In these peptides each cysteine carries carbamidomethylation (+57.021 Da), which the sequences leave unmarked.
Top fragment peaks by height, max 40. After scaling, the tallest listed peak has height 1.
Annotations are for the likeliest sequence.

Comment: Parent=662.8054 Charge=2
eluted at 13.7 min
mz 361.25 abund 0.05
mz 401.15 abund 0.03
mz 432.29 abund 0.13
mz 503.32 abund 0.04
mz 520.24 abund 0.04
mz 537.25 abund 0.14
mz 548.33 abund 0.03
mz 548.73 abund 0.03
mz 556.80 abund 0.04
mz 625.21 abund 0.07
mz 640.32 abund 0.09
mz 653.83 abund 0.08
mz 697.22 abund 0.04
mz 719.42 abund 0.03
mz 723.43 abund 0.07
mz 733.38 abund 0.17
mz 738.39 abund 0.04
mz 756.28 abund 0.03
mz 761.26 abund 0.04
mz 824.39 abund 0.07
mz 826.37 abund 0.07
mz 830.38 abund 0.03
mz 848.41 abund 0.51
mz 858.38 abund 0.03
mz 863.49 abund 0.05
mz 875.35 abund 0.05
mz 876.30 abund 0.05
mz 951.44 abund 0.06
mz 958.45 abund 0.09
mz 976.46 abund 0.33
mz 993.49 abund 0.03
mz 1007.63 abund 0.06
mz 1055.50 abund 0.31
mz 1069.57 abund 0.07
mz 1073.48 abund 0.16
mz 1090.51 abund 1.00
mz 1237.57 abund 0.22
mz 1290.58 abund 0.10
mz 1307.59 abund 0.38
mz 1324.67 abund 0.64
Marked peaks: {"361.25": "y3", "432.29": "y4", "503.32": "y5", "733.38": "y7", "848.41": "y8", "976.46": "y9", "1090.51": "y10", "1237.57": "y11", "958.45": "y9-H2O", "1073.48": "y10-NH3", "537.25": "y10-NH3++", "876.30": "b8-NH3"}
Proposed peptide: SFNQDDDAALTK
Conf.: almost certain
Explained intensity: 52%
Backbone bonds with an ion: 8 of 11
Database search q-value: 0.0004
Neutral mass: 1323.596 Da
Termini: one end was not made by the enzyme
Order not fixed by the main ion series: L10-K12

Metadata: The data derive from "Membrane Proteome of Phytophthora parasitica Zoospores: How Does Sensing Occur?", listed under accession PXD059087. The sample material stems from Phytophthora nicotianae. Recorded for this sample: material: zoospore flagella membrane fraction; time: zoospore stage; medium: V8 liquid medium, then 2% water agar for 7 days, zoospores released in water; extract: membrane-enriched (Mem-PER), SDS-PAGE gel band in-gel tryptic digest. Proteolysis: trypsin. The instrument in this experiment was timsTOF Pro.